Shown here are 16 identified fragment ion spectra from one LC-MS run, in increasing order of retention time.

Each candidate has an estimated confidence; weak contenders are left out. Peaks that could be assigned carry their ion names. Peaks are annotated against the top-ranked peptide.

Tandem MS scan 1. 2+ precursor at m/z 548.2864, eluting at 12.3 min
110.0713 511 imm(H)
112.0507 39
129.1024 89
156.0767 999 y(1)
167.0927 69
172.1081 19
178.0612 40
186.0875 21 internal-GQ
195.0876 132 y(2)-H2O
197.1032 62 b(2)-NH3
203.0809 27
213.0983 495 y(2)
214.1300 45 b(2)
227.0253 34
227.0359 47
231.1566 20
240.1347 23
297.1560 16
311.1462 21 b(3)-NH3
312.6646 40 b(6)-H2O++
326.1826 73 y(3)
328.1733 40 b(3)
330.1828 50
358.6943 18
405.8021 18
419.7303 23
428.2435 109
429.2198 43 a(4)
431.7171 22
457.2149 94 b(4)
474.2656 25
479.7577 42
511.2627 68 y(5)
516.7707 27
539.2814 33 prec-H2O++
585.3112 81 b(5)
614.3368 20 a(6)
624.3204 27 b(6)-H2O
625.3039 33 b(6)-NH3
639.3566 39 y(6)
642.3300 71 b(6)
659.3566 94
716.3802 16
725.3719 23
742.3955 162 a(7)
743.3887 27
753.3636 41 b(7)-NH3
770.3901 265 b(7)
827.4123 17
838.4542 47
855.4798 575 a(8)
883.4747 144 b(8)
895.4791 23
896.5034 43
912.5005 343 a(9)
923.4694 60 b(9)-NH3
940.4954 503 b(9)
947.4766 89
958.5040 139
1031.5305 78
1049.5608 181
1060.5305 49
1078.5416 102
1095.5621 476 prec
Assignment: GRNEKGQLGH
ID confidence: 0.99
Alternatives: nothing close

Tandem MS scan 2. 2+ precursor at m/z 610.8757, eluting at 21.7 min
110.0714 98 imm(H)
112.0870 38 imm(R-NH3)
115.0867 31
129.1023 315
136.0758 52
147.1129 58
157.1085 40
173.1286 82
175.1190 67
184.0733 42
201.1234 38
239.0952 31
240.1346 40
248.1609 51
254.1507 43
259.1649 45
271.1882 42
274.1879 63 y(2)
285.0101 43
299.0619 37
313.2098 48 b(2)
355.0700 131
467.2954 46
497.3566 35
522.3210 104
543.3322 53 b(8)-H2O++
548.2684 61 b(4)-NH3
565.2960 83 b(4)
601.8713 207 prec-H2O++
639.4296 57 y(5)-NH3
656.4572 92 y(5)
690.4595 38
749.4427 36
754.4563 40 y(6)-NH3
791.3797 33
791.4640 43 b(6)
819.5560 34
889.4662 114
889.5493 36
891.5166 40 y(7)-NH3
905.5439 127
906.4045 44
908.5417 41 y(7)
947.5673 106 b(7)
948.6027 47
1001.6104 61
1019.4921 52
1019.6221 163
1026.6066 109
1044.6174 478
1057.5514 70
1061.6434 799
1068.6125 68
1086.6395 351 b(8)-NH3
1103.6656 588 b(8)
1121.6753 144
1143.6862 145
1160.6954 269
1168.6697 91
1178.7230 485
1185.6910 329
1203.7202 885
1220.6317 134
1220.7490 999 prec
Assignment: RRHDLLRRV
ID confidence: 0.99
Alternatives: nothing close

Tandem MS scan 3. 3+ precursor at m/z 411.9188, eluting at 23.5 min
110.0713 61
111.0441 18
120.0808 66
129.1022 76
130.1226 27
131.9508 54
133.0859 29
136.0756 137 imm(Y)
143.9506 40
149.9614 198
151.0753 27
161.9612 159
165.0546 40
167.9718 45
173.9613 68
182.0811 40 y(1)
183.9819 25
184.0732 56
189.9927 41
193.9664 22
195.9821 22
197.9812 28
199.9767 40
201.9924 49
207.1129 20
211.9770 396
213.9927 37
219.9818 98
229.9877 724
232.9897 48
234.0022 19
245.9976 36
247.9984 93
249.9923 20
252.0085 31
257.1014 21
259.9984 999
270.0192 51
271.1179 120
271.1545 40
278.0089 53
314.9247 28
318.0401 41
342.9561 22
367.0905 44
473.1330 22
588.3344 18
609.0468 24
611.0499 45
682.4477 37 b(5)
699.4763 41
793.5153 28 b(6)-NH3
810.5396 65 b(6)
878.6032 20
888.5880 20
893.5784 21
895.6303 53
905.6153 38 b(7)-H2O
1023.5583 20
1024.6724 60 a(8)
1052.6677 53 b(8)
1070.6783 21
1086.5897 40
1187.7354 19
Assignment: KRRLQKLEY
ID confidence: 0.90
Alternatives: nothing close

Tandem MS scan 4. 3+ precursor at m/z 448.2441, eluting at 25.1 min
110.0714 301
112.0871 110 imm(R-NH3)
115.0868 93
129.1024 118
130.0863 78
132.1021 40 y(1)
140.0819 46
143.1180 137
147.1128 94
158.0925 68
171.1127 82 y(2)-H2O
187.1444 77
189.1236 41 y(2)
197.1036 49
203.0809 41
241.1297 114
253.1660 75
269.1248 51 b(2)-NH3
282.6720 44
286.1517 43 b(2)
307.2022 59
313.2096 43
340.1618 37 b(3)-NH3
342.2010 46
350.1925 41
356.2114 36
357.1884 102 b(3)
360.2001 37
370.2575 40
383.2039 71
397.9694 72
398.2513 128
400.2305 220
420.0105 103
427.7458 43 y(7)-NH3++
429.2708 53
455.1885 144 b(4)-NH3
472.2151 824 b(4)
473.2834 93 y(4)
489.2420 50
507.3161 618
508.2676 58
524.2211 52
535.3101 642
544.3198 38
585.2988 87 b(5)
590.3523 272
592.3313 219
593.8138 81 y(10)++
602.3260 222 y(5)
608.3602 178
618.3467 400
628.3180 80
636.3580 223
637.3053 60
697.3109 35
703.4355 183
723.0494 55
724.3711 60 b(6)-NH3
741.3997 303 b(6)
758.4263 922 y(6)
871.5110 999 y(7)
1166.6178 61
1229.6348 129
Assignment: READLREQRGL
ID confidence: 0.99
Alternatives: nothing close

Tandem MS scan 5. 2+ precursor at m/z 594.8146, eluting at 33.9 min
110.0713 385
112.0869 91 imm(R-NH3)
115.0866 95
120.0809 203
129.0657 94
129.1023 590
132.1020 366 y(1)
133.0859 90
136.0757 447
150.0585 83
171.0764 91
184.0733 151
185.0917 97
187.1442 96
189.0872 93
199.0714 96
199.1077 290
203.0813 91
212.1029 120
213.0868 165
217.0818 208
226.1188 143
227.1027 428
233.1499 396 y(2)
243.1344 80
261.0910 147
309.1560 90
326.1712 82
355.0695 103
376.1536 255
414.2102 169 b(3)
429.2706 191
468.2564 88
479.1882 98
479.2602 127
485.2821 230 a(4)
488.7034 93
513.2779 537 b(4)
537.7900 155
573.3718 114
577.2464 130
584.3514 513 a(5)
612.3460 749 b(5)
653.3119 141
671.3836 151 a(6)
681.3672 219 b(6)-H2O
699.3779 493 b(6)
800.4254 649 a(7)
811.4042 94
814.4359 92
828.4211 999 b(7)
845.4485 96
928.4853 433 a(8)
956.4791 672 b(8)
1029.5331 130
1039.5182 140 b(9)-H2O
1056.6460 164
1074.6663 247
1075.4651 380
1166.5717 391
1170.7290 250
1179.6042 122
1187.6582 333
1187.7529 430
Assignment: REQVVSEQTL
ID confidence: 0.99
Alternatives: nothing close

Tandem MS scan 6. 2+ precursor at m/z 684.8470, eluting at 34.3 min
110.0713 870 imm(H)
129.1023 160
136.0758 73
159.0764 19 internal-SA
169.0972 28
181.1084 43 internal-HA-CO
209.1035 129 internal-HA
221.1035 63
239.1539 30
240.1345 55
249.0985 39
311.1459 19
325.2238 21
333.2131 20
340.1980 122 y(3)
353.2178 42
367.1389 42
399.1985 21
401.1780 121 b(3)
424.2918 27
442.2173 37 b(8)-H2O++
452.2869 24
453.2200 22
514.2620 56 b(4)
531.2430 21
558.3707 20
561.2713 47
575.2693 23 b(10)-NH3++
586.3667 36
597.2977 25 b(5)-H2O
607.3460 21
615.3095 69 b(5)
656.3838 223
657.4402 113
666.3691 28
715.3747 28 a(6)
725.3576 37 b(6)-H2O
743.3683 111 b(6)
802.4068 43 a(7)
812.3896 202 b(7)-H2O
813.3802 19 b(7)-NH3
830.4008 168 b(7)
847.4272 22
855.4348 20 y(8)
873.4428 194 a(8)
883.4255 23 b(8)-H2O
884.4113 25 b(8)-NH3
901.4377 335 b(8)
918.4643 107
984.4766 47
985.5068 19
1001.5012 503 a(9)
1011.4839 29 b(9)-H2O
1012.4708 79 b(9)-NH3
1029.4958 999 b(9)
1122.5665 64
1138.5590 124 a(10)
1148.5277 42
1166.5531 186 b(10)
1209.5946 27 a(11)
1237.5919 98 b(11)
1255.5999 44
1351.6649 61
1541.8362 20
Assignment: REDITQSAQHAL
ID confidence: 0.99
Alternatives: nothing close

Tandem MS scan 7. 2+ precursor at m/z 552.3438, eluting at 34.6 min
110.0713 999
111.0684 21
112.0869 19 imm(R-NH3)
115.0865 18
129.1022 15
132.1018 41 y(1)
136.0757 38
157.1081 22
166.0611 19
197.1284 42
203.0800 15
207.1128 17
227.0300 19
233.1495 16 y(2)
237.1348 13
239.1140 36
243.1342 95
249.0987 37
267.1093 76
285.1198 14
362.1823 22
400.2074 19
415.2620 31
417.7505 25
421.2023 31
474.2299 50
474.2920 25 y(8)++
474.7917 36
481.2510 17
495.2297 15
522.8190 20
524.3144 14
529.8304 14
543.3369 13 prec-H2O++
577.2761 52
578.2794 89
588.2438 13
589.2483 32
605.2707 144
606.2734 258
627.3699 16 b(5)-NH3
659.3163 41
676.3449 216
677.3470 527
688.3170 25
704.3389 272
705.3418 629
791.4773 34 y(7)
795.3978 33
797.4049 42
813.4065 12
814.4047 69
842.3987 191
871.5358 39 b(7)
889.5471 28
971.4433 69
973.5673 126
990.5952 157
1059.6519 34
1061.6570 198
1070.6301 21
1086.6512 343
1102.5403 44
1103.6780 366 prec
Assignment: RRFLAARTL
ID confidence: 0.90
Alternatives: nothing close

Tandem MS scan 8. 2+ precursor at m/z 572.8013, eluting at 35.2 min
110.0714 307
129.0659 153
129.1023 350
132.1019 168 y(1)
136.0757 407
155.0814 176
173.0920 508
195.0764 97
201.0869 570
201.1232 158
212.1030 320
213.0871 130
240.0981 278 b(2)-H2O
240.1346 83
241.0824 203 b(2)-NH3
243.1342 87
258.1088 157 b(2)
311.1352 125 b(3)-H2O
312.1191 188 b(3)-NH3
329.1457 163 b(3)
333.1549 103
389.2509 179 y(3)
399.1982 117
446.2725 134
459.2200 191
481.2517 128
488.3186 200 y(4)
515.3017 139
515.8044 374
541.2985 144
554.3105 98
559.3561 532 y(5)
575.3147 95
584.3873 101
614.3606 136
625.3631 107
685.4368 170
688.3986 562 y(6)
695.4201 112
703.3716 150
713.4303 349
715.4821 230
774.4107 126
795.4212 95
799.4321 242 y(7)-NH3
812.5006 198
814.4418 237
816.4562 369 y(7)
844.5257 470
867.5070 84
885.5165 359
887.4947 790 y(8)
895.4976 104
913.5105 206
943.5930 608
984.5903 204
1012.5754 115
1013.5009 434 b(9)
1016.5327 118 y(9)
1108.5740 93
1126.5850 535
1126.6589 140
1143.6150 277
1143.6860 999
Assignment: QEAQEAVTRL
ID confidence: 0.95
Alternatives: nothing close
Likely interfering peptide: AEVETRKVVL, charge 2, m/z 572.34; its peaks: b(2) 201.0869, y(6) 715.4821, b(7) 814.4418, y(7) 844.5257, b(8) 913.5105, y(8) 943.5930, b(9) 1012.5754

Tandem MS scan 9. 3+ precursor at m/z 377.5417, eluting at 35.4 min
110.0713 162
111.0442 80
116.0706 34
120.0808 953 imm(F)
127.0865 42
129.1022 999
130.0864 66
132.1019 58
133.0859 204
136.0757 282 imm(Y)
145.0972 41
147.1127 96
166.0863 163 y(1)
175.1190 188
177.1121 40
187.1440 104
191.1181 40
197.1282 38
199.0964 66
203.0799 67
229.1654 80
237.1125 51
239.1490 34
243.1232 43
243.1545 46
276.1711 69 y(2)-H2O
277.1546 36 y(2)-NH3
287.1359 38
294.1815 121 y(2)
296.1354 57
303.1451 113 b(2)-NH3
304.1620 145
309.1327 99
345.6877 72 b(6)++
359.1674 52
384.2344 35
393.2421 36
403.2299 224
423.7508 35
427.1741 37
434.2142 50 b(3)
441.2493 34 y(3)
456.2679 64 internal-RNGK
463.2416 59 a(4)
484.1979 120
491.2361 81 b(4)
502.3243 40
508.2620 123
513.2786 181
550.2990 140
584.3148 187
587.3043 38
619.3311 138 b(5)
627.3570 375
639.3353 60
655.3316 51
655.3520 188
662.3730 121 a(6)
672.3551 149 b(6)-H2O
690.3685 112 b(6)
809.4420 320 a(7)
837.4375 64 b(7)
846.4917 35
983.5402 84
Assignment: YRNGKAFKF
ID confidence: 0.99
Alternatives: nothing close

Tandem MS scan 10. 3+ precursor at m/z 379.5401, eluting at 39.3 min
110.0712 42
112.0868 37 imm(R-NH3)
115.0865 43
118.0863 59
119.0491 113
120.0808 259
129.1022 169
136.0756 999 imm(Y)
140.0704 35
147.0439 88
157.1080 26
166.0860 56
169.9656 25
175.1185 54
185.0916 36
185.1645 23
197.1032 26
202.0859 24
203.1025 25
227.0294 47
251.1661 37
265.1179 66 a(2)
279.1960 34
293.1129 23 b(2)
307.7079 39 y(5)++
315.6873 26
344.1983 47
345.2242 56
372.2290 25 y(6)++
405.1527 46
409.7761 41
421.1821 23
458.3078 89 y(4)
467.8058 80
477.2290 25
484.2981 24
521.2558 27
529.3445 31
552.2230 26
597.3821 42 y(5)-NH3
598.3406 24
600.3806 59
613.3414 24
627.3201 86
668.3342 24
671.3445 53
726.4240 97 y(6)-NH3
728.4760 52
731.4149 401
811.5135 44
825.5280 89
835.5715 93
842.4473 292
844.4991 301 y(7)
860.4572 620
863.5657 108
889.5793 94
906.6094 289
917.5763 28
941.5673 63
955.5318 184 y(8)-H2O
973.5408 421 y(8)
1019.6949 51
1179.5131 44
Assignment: YETERGIRL
ID confidence: 0.98
Alternatives: nothing close

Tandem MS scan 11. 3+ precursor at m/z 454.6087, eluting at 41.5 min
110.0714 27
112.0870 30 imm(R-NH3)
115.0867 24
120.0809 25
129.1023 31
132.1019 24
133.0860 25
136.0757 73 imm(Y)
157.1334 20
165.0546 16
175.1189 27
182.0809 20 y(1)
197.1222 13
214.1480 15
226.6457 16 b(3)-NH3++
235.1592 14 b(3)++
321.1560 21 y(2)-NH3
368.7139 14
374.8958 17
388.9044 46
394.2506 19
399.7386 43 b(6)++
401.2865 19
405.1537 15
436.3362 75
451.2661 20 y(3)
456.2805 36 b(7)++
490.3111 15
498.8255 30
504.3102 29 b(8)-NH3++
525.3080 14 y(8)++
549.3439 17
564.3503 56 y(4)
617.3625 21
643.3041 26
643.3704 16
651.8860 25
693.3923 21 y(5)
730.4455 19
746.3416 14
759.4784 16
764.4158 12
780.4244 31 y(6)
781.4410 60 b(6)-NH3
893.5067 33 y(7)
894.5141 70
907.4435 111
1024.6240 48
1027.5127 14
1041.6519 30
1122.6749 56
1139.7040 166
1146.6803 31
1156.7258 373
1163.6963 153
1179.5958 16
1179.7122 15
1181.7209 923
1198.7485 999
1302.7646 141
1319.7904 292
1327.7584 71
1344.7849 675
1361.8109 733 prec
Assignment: RRRLSELLRY
ID confidence: 0.90
Alternatives: nothing close

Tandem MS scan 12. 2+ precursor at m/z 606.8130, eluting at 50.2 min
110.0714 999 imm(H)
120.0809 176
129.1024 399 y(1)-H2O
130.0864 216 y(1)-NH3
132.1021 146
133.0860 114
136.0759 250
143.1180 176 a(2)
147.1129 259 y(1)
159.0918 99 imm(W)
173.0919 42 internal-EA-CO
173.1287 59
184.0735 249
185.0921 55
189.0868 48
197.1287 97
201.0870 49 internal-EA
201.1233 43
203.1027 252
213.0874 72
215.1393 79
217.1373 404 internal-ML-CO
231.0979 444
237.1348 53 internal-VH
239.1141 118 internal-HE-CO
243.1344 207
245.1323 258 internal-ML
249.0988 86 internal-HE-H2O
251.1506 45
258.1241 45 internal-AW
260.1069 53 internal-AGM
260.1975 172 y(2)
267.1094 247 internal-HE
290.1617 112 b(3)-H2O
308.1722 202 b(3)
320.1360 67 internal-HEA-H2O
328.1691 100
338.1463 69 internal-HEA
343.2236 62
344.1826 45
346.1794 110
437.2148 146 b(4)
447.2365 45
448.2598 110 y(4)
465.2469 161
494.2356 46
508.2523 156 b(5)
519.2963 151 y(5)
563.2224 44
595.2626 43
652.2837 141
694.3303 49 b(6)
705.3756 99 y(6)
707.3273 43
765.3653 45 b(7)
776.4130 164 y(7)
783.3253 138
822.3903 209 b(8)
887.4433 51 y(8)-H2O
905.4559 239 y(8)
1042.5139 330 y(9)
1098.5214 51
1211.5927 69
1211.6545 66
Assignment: AVHEAWAGMLK
ID confidence: 0.99
Alternatives: nothing close

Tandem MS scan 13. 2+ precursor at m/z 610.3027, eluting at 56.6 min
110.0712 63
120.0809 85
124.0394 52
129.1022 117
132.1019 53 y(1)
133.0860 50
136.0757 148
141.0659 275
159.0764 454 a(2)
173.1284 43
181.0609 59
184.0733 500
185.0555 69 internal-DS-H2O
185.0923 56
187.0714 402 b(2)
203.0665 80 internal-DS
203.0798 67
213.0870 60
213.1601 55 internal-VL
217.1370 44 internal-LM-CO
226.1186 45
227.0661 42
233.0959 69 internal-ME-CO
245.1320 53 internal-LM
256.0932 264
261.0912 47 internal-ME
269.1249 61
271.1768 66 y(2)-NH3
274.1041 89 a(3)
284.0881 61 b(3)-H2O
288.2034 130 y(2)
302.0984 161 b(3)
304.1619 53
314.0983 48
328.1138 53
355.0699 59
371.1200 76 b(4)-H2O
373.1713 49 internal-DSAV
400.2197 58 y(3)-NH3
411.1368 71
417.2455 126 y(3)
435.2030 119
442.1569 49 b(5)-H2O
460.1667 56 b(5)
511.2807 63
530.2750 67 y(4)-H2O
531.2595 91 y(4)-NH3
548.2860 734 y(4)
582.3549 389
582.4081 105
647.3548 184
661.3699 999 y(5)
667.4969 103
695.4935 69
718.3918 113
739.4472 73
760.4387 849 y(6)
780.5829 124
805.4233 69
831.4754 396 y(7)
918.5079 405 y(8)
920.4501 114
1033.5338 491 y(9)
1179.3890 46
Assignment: GEDSAVLMERL
ID confidence: 0.99
Alternatives: nothing close

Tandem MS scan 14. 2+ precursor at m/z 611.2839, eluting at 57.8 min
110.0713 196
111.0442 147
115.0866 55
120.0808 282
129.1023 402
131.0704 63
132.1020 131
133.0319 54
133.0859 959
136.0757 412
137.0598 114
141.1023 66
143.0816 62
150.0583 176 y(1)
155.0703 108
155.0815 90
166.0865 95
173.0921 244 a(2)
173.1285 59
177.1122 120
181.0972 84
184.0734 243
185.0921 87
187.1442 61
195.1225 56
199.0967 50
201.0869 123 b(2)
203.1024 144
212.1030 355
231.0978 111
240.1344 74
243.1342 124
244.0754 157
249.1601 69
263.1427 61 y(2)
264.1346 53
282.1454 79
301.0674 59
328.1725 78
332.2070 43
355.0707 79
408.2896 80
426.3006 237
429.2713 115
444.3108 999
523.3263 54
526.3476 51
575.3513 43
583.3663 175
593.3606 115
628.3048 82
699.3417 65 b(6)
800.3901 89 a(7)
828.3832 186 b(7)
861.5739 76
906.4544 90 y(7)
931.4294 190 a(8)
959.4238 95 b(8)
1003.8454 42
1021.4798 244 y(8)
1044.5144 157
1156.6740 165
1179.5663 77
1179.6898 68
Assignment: AEDNIREMLM
ID confidence: 0.90
Alternatives: nothing close

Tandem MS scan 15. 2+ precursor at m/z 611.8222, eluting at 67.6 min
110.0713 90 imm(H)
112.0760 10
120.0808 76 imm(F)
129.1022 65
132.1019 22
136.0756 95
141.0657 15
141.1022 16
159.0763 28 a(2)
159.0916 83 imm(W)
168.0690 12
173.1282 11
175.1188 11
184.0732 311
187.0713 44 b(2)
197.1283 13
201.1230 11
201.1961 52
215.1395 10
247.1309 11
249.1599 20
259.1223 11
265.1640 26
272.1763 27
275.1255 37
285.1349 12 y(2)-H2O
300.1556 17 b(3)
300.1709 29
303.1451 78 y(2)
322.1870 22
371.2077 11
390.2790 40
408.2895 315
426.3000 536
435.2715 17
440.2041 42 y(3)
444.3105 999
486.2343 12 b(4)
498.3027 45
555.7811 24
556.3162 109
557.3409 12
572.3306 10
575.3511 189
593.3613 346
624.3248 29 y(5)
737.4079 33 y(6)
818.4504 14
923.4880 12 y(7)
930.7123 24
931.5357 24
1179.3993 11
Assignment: GEIWLAIHHF
ID confidence: 0.90
Alternatives: nothing close

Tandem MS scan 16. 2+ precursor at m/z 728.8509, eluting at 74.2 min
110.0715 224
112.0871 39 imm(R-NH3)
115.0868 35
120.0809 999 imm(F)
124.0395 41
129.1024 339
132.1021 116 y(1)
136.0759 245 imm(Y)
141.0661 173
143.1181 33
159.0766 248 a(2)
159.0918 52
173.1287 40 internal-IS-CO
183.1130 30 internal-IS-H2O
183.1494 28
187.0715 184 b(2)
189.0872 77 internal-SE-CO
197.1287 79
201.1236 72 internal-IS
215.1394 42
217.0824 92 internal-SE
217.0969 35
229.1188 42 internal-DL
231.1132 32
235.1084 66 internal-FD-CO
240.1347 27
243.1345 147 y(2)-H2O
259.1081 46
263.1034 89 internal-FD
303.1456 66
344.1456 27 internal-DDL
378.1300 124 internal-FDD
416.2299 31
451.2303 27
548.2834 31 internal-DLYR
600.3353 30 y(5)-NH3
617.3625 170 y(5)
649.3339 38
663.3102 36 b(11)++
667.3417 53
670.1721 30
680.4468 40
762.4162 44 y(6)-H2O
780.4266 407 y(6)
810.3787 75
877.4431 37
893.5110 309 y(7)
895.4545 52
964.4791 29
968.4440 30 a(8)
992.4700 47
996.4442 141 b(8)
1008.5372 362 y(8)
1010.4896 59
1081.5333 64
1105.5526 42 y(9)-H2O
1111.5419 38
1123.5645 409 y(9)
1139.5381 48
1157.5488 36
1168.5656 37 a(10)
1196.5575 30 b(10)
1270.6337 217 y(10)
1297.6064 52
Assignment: GEFDDLYRISEL
ID confidence: 0.99
Alternatives: nothing close

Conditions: Organism: Homo sapiens. The sample: material: lung tumor tissue; clinical group: non-small cell lung carcinoma; extract: MHC class I immunoprecipitation (W6/32), eluted peptides. Which protease was used? None; the peptides were measured undigested. Instrument | orbitrap.